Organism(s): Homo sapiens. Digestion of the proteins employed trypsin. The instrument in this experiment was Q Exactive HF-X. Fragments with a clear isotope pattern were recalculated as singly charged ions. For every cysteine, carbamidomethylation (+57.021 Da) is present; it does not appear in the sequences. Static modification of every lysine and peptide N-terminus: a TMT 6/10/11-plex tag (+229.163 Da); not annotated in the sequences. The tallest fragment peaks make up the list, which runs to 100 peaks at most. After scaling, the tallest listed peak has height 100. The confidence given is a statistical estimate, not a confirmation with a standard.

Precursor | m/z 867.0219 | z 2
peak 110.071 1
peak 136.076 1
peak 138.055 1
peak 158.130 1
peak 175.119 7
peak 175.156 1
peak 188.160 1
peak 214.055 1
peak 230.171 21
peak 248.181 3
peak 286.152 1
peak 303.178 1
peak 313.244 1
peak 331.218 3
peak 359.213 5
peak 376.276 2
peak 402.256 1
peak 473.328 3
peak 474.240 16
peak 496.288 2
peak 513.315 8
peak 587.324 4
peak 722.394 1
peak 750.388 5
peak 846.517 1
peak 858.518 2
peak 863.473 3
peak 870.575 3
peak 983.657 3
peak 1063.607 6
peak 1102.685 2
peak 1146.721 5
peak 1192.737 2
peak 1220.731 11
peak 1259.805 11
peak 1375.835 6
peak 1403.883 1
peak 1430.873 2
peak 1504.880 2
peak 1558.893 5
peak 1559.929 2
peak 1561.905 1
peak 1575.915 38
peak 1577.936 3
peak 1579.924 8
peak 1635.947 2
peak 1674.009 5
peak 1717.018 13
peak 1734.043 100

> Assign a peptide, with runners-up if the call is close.
EDLYLKPIQR [0.99]

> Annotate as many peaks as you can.
230.171 [cleaved tag], 474.240 [b2], 1259.805 [y8], 1220.731 [b6], 513.315 [y4], 175.119 [y1], 359.213 [b1], 1146.721 [y7], 750.388 [b4], 587.324 [b3], 983.657 [y6], 863.473 [b5], 331.218 [a1], 870.575 [y5], 1430.873 [b8], 858.518 [prec-17^2], 1192.737 [a6], 496.288 [y4-17], 303.178 [y2], 286.152 [y2-17], 722.394 [a4], 136.076 [imm Y]

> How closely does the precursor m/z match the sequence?
m/z (calc) = 867.0217; error = +0.2 ppm.